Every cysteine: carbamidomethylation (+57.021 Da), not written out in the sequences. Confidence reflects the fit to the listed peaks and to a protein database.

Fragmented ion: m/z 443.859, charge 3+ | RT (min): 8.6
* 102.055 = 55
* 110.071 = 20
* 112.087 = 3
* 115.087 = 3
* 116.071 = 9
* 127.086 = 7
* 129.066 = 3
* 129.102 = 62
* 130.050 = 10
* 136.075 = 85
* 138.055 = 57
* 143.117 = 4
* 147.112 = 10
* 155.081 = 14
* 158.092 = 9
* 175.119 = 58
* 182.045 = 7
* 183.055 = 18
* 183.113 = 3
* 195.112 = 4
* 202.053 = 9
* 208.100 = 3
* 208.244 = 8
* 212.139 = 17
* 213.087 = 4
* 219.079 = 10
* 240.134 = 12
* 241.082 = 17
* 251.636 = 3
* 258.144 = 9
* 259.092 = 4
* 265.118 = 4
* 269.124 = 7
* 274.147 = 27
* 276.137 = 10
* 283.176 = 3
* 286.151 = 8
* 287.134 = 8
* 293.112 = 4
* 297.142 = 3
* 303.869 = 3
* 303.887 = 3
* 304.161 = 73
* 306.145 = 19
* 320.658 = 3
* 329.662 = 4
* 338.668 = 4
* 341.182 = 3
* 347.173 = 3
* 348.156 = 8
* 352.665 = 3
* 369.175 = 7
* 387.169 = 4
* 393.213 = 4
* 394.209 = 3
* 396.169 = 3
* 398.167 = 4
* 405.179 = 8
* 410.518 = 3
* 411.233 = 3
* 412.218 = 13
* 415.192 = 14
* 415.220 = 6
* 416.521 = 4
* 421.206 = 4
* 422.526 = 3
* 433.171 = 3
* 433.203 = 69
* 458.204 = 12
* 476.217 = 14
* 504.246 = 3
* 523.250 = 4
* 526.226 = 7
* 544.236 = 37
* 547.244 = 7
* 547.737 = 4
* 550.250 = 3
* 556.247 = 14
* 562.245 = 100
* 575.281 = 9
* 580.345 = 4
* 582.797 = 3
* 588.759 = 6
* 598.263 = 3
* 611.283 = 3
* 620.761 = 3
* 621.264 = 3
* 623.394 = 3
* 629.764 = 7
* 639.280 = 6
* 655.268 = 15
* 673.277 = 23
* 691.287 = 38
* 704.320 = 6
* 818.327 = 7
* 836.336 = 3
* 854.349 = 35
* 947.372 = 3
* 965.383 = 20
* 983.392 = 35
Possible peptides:
1. AM(+15.99)KEYEEEER - 99%
Modifications: oxidation on M2; Molecular formula: C54H84N14O23S; Theoretical neutral mass: 1328.5554 Da; Explained intensity: 67%; Backbone bonds with an ion: 9 of 9; Source protein: Hsp90 co-chaperone Cdc37 (CDC37, Q16543); Order taken from the database: none
Peak annotations: 102.055 -> imm. E, 112.087 -> imm. R-NH3, 136.075 -> imm. Y, 155.081 -> b2-CH4SO, 158.092 -> y1-NH3, 175.119 -> y1, 208.100 -> y3-H2O^2, 219.079 -> b2, 240.134 -> internal KE-H2O, 241.082 -> internal EE-H2O, 258.144 -> internal KE, 259.092 -> internal EE, 265.118 -> internal EY-CO, 276.137 -> internal M(+15.99)K, 283.176 -> b3-CH4SO, 286.151 -> y2-H2O, 287.134 -> y2-NH3, 293.112 -> internal EY, 304.161 -> y2, 347.173 -> b3, 387.169 -> internal M(+15.99)KE-H2O, 405.179 -> internal M(+15.99)KE, 412.218 -> b4-CH4SO, 415.192 -> y3-H2O, 421.206 -> internal KEY, 422.526 -> prec-CH4SO^3, 433.203 -> y3, 458.204 -> b4-H2O, 476.217 -> b4, 544.236 -> y4-H2O, 547.244 -> y8-H2O^2, 547.737 -> y8-NH3^2, 550.250 -> internal KEYE, 556.247 -> y8^2, 562.245 -> y4, 575.281 -> b5-CH4SO, 611.283 -> a5, 620.761 -> y9-H2O^2, 621.264 -> b5-H2O, 629.764 -> y9^2, 639.280 -> b5, 673.277 -> y5-H2O, 691.287 -> y5, 704.320 -> b6-CH4SO, 836.336 -> y6-H2O, 854.349 -> y6, 965.383 -> y7-H2O, 983.392 -> y7

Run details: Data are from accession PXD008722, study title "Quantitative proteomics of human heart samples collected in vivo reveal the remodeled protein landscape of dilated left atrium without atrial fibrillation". Sample from Homo sapiens. Experimental condition: material: right atrium biopsy; clinical group: mitral valve regurgitation; fraction: 4. Proteins were proteolysed with trypsin. Measured on Q Exactive (HCD).